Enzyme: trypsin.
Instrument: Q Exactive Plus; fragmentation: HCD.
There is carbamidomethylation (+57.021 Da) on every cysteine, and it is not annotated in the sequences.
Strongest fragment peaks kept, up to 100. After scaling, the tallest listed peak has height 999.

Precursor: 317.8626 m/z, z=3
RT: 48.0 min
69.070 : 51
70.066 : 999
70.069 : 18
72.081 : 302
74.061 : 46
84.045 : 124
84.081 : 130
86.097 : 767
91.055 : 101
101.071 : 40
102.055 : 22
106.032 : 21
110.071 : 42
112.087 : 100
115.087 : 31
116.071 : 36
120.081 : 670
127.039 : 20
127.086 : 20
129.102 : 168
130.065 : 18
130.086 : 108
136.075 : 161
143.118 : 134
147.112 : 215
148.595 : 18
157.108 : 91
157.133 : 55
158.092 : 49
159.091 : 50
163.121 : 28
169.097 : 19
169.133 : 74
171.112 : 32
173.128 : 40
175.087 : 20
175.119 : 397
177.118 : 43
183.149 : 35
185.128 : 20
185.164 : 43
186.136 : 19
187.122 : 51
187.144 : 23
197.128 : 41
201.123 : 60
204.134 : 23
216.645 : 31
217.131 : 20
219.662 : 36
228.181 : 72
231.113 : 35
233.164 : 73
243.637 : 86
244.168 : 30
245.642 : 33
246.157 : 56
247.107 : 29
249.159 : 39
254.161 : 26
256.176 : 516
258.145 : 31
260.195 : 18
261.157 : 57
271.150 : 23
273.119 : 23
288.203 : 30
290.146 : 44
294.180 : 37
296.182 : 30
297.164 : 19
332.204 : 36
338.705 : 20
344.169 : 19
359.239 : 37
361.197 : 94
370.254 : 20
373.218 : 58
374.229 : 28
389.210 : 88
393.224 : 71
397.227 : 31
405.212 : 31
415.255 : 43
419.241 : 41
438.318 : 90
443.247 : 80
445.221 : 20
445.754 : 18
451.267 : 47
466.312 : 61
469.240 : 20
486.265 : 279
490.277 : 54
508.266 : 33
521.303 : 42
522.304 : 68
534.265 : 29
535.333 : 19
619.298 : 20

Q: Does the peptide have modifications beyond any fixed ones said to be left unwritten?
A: No, none to report.

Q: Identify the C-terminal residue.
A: Arginine [R].

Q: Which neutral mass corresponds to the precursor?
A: 950.566 Da, from (m/z − 1.00728) × 3.

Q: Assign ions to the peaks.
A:
ion	m/z
y1 +R	175.119
y2 +D	290.146
y3 +V	389.210
y4 +P	486.265
y4^2	243.637
b2 +RV	256.176
b3^2 +P	177.118
b4 +I	466.312
y1-H2O	157.108
y1-NH3	158.092
y2-NH3	273.119
y4-NH3	469.240
b2-NH3^2	120.081
a2	228.181
a4	438.318
int(VP-CO)	169.133
int(VP)	197.128
imm. P	70.066
imm. V	72.081
imm. L/I	86.097
imm. R-NH3	112.087

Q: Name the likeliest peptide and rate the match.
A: RVPIPVDR
Match probability: 99%
Next best: none found

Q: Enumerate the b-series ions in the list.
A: b2, b3 and b4.

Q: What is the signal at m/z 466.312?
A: m/z 466.312 represents b4, namely the first 4 residues (RVPI), charge 1+.